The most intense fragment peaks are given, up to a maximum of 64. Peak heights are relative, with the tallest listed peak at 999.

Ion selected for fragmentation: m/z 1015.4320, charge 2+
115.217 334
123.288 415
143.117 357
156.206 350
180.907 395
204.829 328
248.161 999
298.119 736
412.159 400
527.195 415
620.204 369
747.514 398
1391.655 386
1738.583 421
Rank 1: [Gln->pyro-Glu]-QWNDQQFDDMYQSLTK (highly likely)
Modifications: cyclisation to pyroglutamate on the N-terminus; Chemical formula: C89H124N22O31S; Theoretical neutral mass: 2028.8524 Da; Taxon: Bacillus subtilis; Observed mass: 2028.849 Da
Ion assignments: y2 = 248.161, b2 = 298.119, b3 = 412.159, b4 = 527.195

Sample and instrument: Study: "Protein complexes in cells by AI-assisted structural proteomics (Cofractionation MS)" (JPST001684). Sample: Bacillus subtilis subsp. subtilis str. 168. Recorded for this sample: strain: 168. The digest was prepared with trypsin. The data come from Q Exactive.